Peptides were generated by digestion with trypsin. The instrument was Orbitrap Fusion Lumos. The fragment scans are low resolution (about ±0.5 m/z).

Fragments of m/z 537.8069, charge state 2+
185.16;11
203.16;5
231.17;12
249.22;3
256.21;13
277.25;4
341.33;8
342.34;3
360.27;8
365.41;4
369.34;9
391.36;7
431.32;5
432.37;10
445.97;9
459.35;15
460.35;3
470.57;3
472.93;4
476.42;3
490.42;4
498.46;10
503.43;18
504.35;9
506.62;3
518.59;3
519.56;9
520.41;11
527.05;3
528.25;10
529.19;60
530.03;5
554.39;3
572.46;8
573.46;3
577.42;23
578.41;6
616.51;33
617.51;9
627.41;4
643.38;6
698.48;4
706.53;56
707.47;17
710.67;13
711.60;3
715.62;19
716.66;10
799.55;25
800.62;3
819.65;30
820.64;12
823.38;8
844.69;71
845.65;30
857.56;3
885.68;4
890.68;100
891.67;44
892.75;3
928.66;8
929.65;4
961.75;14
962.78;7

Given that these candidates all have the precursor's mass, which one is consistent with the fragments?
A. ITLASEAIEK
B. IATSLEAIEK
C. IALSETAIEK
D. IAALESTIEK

D, IAALESTIEK.

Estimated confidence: confident
Annotation: 185.16 (b2), 256.21 (b3), 341.33 (a4), 369.34 (b4), 445.97 (y8++), 490.42 (y4), 498.46 (b5), 529.19 (p-H2O++), 577.42 (y5), 578.41 (y5 13C), 706.53 (y6), 707.47 (y6 13C), 799.55 (b8), 800.62 (b8 13C), 819.65 (y7), 820.64 (y7 13C), 890.68 (y8), 891.67 (y8 13C), 928.66 (b9), 929.65 (b9 13C), 961.75 (y9), 962.78 (y9 13C)